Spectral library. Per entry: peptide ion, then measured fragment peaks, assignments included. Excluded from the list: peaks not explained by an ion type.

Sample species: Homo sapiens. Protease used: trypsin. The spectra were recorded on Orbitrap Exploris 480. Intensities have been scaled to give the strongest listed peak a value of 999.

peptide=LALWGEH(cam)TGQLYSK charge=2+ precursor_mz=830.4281
136.076 329 Y immonium
147.113 393 y1
159.092 559 W immonium
185.127 636 b2
234.145 604 y2
298.212 254 b3
495.753 119 y8 2+
588.786 216 y10 2+
672.817 188 y11-H2O 2+
681.826 731 y11 2+
695.373 280 y6
738.365 544 y12 2+
796.417 302 y7
821.424 221 parent-H2O 2+
836.441 93 a7
864.436 146 b7
990.502 447 y8
1022.507 106 b9
1119.545 151 y9
1150.564 527 b10
1158.551 186 y10-H2O
1176.565 999 y10
1263.649 383 b11
1344.635 104 y11-H2O
1362.645 583 y11
1398.714 86 a12
1426.707 202 b12
1475.730 129 y12
Confidence in the match: strong, 90%

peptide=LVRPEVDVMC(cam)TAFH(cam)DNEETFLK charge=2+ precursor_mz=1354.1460
120.081 59 F immonium
147.113 68 y1
260.196 69 y2
369.261 323 b3
407.264 102 y3
508.313 195 y4
595.356 143 b5
637.356 130 y5
694.427 63 b6
809.452 837 b7
856.917 209 b14 2+
880.442 377 y7
908.521 136 b8
914.430 398 b15 2+
971.451 272 b16 2+
995.469 241 y8
1026.963 56 b17-H2O 2+
1035.972 476 b17 2+
1039.561 168 b9
1091.484 117 b18-H2O 2+
1100.494 774 b18 2+
1142.011 728 b19-H2O 2+
1151.017 707 b19 2+
1189.547 280 y9
1199.596 74 b10
1215.545 523 b20-H2O 2+
1224.551 808 b20 2+
1248.069 58 y20 2+
1272.093 142 b21-H2O 2+
1281.094 744 b21 2+
1300.641 96 b11
1345.138 999 parent-H2O 2+
1371.676 195 b12
1490.748 176 a13
1518.745 345 b13
1684.835 55 a14
1712.821 73 b14
1827.851 143 b15
1898.846 66 y15
Confidence in the match: strong, 90%

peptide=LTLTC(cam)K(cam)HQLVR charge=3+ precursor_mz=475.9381
110.071 99 H immonium
133.043 64 C(cam) immonium
175.118 304 y1
187.143 721 a2
197.129 158 b2-H2O
215.139 289 b2
274.188 84 y2
346.155 43 internal C(cam)K(cam)
387.267 150 y3
404.562 64 y9 3+
419.256 117 y6 2+
438.241 39 y10 3+
490.759 64 y7-NH3 2+
499.272 371 y7 2+
515.330 315 y4
540.787 134 y8-H2O 2+
549.796 999 y8 2+
597.333 137 y9-H2O 2+
606.337 685 y9 2+
647.855 143 y10-H2O 2+
652.389 662 y5
656.862 528 y10 2+
837.500 278 y6
997.536 267 y7
1098.583 255 y8
Confidence in the match: strong, 90%